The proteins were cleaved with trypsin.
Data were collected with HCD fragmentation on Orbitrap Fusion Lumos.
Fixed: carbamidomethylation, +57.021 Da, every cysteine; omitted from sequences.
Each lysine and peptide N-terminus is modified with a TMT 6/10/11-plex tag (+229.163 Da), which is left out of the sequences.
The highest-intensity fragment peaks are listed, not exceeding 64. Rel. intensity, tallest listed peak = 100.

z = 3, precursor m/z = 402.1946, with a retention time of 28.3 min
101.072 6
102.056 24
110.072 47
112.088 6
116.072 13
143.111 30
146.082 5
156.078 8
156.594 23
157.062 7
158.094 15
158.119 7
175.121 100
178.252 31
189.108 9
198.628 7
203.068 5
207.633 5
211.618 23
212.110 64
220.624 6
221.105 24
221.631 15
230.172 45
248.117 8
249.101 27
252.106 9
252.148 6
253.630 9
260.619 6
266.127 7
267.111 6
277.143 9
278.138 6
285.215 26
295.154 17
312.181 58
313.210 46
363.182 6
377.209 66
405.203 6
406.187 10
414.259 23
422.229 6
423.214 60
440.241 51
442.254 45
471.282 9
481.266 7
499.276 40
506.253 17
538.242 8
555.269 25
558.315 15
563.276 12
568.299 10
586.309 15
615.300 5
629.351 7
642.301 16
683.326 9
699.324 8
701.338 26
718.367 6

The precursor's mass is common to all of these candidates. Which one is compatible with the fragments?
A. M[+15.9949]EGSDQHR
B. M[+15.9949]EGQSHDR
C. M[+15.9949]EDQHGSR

Candidate A. Count the b and y ions that match: 12 for A, 6 for B and 4 for C.

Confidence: 99%
Matched peaks:
mz,ion
175.12,y1
377.21,b1
212.11,y3-NH3++
423.21,y3-NH3
312.18,y2
440.24,y3
110.07,imm H
442.25,b2-CH4SO
230.17,whole tag
499.28,b3-CH4SO
701.34,b5-CH4SO
555.27,y4
102.06,imm E
156.59,y2++
295.15,y2-NH3
506.25,b2
642.30,y5
586.31,b4-CH4SO
158.09,y1-NH3
563.28,b3
538.24,y4-NH3
699.32,y6
266.13,int. QH
101.07,imm Q
220.62,y3++
422.23,y3-H2O
112.09,imm R-NH3
278.14,y4++
203.07,int. SD